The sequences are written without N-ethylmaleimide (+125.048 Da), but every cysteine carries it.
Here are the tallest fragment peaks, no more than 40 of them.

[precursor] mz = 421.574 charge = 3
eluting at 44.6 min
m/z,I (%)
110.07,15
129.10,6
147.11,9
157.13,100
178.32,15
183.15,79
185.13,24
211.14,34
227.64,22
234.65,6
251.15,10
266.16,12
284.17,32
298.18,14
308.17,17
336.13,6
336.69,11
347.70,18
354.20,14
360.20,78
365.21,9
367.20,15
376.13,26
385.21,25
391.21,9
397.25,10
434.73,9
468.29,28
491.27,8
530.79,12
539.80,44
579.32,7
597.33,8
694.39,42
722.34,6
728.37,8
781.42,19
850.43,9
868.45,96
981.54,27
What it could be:
  ALPLSSPEALHK: confident
Chemical formula: C57H95N15O17; Monoisotopic mass: 1261.7030 Da; Share of listed intensity explained: 84%; Backbone bonds with an ion: 10 of 11; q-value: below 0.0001; Observed mass: 1261.700 Da; Cleavage: one end was not made by the enzyme; Order not shown by the fragments: A1-L2
Annotated peaks:
y1: 147.11
y2: 284.17
y3: 397.25
y4: 468.29
y4++: 234.65
y5: 597.33
y6: 694.39
y6++: 347.70
y7: 781.42
y7++: 391.21
y8: 868.45
y8++: 434.73
y9: 981.54
y9++: 491.27
y10++: 539.80
y10+++: 360.20
b2: 185.13
y1-H2O: 129.10
y2-H2O: 266.16
y5-H2O: 579.32
y8-H2O: 850.43
y10-H2O++: 530.79
a2: 157.13
internal LP-CO: 183.15
internal LP: 211.14
internal LH: 251.15
internal PLS: 298.18
internal PLSS: 385.21
immonium H: 110.07

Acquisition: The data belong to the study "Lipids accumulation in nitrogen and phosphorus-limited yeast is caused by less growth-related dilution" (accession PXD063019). Species in the dataset: Yarrowia lipolytica and Rhodotorula toruloides. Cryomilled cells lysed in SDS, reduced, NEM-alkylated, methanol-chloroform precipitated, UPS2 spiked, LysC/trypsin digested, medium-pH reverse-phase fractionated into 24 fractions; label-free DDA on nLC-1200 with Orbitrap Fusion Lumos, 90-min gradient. The sample: strain: IFO0880; material: cells; method: label-free data-dependent acquisition, Orbitrap Fusion Lumos. The protease used was trypsin. Fragmentation was done with HCD.